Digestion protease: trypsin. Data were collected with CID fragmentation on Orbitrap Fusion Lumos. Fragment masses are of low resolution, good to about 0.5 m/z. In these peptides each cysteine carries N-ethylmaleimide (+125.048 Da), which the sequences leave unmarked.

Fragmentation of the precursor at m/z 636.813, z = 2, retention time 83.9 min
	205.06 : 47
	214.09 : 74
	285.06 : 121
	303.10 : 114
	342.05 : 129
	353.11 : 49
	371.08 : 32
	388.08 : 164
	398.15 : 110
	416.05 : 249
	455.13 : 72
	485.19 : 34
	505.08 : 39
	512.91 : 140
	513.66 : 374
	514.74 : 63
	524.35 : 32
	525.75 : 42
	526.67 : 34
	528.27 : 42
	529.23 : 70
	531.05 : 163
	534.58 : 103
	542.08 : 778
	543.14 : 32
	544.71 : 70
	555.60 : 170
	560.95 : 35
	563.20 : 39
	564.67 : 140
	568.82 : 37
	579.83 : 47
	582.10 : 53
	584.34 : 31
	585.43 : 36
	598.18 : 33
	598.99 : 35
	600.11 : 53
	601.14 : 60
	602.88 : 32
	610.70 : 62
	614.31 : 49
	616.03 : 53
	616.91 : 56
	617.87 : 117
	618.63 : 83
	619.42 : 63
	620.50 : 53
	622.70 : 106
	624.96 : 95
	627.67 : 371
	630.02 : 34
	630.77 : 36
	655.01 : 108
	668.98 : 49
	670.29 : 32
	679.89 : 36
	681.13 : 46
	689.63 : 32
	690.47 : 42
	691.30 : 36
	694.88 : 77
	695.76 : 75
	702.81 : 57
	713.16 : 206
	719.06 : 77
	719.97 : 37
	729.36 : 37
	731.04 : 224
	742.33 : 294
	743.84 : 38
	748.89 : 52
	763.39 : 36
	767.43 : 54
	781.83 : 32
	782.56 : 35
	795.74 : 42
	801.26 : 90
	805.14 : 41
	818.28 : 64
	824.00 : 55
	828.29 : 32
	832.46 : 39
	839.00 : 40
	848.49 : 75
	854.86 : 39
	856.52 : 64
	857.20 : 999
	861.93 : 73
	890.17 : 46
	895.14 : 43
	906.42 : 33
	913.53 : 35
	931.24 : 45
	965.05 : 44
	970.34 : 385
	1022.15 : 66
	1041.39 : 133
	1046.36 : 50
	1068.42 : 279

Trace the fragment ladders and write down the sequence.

With a charge of 2+, the precursor at m/z 636.813 amounts to 1271.611 Da as a neutral molecule.

Beginning at water plus a proton (19.018), read the y ions from the C-terminus:
y1 205.06: +186.04 = W
y2 342.05: +136.99 = H
y3 455.13: +113.08 = L/I
y4 542.08: +86.95 = S
y5 655.01: +112.93 = L/I
y6 742.33: +87.32 = S
y7 857.20: +114.87 = D
y8 970.34: +113.14 = L/I
y9 1041.39: +71.05 = A
Last y -> MH+ (whole peptide): 231.23 = a gap that this step does not resolve

b ladder as read from the N-terminus, with a proton (1.007) as the base:
b(n) 303.10: +302.09 = a gap that this step does not resolve
b(n) 416.05: +112.95 = L/I
b(n) 531.05: +115.00 = D
b(n) 617.87: +86.82 = S
b(n) 731.04: +113.17 = L/I
b(n) 818.28: +87.24 = S
b(n) 931.24: +112.96 = L/I
b(n) 1068.42: +137.18 = H
From the last b ion up to MH+ less water: 186.19 = W

What the steps support is [231.23 Da]ALDSLSLHW; they leave the rest open. Mass does not tell L from I, so L stands for either.

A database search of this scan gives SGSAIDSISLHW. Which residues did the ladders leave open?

SGS weighs 231.086, for the gap of 231.23.
Its calculated mass is 1271.615 Da, and the precursor gives 1271.611.

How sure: 0.99
Assignments: 857.20 is y7, 542.08 is y4, 970.34 is y8, 627.67 is prec-H2O++, 742.33 is y6, 1068.42 is b11, 416.05 is b5, 731.04 is b8, 713.16 is b8-H2O, 555.60 is y10-H2O++, 388.08 is a5, 531.05 is b6, 564.67 is y10++, 1041.39 is y9, 342.05 is y2, 285.06 is b4-H2O, 617.87 is b7, 303.10 is b4, 398.15 is b5-H2O, 655.01 is y5, 534.58 is b11++, 455.13 is y3, 818.28 is b9, 600.11 is b7-H2O, 205.06 is y1, 931.24 is b10, 543.14 is y4 isotope